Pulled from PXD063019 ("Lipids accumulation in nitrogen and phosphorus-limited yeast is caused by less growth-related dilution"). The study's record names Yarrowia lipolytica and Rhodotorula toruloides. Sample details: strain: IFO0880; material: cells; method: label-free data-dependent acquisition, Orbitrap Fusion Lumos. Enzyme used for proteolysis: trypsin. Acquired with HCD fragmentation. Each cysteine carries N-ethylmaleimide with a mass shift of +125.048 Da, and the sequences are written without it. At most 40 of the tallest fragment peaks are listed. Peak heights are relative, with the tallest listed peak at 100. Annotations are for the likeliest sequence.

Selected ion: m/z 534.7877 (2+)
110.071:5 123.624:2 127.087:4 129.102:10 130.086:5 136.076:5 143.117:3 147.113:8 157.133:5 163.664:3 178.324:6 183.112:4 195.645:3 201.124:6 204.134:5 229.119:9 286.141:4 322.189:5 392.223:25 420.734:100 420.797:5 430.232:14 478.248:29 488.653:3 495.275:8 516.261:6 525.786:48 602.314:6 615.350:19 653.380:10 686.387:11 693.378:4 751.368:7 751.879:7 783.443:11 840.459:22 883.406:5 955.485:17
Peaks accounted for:
147.113	y1
430.232	y4
615.350	y6
686.387	y7
783.443	y8
392.223	y8²⁺
840.459	y9
420.734	y9²⁺
955.485	y10
478.248	y10²⁺
229.119	b2
286.141	b3
129.102	y1-H2O
130.086	y1-NH3
201.124	a2
525.786	p-H2O²⁺
Hits:
* LDGPAGKPGEK (prob. 99%)
PTMs: none
Error: -0.3 ppm
Matched intensity: 75%
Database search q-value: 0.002
Order not fixed by the main ion series: G6-K7, P8-E10